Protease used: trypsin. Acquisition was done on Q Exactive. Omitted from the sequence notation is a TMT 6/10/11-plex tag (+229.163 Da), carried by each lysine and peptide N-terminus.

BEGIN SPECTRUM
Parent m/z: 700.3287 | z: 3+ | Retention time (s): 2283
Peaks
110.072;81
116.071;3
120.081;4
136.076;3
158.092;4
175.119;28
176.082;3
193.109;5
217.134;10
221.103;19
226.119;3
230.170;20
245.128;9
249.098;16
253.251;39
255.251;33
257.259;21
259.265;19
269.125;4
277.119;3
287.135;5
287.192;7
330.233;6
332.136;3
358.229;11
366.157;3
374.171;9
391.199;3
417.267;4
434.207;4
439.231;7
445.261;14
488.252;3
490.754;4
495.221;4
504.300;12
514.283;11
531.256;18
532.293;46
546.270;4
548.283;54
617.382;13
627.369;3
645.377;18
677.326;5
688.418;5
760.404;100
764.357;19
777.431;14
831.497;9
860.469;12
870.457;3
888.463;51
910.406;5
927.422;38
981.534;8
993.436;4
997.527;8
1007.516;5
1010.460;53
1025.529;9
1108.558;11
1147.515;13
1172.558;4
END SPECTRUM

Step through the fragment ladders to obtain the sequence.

The precursor m/z of 700.3287 at charge 3+ translates to a neutral mass of 2097.964 Da.

The y series goes from the C-terminus, and its starting value is water plus a proton (19.018):
y1 175.119: +156.101 = R
y ion 548.283: +373.164 = an unresolved gap
y ion 677.326: +129.043 = E
y ion 764.357: +87.031 = S
y ion 927.422: +163.065 = Y
Going from the last y ion to the whole peptide (MH+): 1171.55 = an unresolved gap

b ladder from the N-terminus, baseline proton = 1.007:
b1 287.192: +286.185 = G with the terminal +229.16
b2 358.229: +71.037 = A
b3 445.261: +87.032 = S
b4 532.293: +87.032 = S
b5 645.377: +113.084 = L/I
b6 760.404: +115.027 = D
b7 888.463: +128.059 = Q
b8 1025.529: +137.066 = H
b9 1172.558: +147.029 = M(+15.99)

Sequence with mass gaps: GASSLDQHM(ox)YSE[373.164]R. L = Leu or Ile.

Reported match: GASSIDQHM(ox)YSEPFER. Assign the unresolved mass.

PFE weighs 373.164, for the gap of 373.164.
Whole peptide: calculated 2097.963 Da, measured 2097.964.

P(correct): 0.99
What each peak is:
  760.404 b6
  110.072 H immonium
  548.283 y4
  1010.460 y8-CH4SO
  888.463 b7
  532.293 b4
  927.422 y7
  175.119 y1
  230.170 cleaved tag
  764.357 y6
  531.256 y4-NH3
  645.377 b5
  445.261 b3
  617.382 a5
  1147.515 y9-CH4SO
  860.469 a7
  504.300 a4
  358.229 b2
  514.283 b4-H2O
  1108.558 b9-CH4SO
  217.134 internal-PF-CO
  1025.529 b8
  374.171 y6-NH3²⁺
  245.128 internal-PF
  997.527 a8
  287.192 b1
  330.233 a2
  1007.516 b8-H2O
  677.326 y5
  287.135 y2-NH3
  158.092 y1-NH3
  417.267 a3
  434.207 y3-NH3
  1172.558 b9
  120.081 F immonium
  277.119 internal-FE
  136.076 Y immonium
  870.457 b7-H2O
  627.369 b5-H2O
  226.119 y3²⁺